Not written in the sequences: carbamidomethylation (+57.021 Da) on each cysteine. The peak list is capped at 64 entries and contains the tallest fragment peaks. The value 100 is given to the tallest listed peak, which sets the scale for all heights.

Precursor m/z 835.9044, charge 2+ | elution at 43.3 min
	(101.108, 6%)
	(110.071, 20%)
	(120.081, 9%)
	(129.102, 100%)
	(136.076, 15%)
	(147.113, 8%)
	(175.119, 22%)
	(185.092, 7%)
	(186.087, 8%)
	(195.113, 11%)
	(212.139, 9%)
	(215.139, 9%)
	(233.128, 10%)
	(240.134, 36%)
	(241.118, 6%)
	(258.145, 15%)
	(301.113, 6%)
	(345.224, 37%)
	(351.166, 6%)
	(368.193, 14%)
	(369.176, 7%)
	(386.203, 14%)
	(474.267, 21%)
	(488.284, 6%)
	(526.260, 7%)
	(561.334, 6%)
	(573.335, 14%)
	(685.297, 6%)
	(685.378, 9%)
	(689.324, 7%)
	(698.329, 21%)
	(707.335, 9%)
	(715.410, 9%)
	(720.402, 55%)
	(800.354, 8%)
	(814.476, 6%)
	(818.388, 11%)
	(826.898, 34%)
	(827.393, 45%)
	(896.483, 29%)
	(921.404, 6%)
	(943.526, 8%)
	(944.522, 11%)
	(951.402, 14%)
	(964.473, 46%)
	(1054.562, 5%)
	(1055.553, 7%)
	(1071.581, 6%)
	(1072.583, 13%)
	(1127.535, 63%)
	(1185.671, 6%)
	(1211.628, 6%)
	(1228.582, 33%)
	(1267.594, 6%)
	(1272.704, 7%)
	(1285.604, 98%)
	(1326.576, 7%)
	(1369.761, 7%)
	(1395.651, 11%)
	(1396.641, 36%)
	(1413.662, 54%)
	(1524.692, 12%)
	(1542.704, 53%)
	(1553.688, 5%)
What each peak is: y1 +R = 175.12; y3 +GL = 345.22; y4 +E = 474.27; y5 +V = 573.34; y6 +F = 720.40; y8 +ED = 964.47; y9 +Y = 1127.54; y10 +T = 1228.58; y11 +G = 1285.60; y12 +Q = 1413.66; y13 +E = 1542.70; b2 +KE = 258.15; b3 +Q = 386.20; b6 +GTY = 707.34; b8 +ED = 951.40; b11 +FVE = 1326.58; y11-H2O = 1267.59; y12-H2O = 1395.65; y12-NH3 = 1396.64; y12-H2O++ = 698.33; y13-H2O = 1524.69; b2-H2O = 240.13; b2-NH3 = 241.12; b3-H2O = 368.19; b3-NH3 = 369.18; b5-H2O = 526.26; b6-H2O = 689.32; a1 = 101.11; precursor-H2O++ = 826.90; precursor-NH3++ = 827.39; internal QG = 186.09; immonium F = 120.08; immonium Y = 136.08
Plausible peptides:
* KEQGTYEDFVEGLR, probability 0.99
Modifications: none
Formula: C73H111N19O26
Mass error: -0.3 ppm
Explained intensity: 70%
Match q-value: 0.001
Peptide ends: one end was not made by the enzyme
Residues whose order the peaks leave open: E7-D8, G12-L13

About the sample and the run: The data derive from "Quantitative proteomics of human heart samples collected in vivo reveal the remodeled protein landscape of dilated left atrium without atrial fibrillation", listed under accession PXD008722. The sample was taken from Homo sapiens. Conditions of this sample: material: right atrium biopsy; clinical group: mitral valve regurgitation; fraction: 4. Protease: trypsin. Acquisition: HCD on Q Exactive.